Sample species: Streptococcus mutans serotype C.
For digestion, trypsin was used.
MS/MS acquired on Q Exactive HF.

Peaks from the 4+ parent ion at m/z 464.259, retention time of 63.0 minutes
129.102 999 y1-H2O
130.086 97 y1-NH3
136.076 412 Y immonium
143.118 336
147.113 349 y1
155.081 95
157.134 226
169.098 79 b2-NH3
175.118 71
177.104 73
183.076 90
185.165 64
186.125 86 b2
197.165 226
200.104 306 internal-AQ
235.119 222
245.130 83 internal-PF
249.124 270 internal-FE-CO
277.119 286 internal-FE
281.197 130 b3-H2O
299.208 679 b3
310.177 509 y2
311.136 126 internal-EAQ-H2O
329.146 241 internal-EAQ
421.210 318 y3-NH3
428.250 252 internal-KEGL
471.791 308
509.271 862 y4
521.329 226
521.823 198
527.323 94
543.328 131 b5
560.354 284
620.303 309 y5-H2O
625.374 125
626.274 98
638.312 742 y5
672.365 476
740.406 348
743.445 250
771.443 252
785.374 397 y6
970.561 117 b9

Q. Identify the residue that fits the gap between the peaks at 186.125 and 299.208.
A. The match is leucine or isoleucine (L/I): gap 113.083, residue mass 113.084.

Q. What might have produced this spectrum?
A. KGLPFKEGLVFEAQYK
Certainty: 0.99
Not ruled out: -

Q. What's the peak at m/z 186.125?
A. m/z 186.125 is b2: the first 2 residues (KG), charge 1+.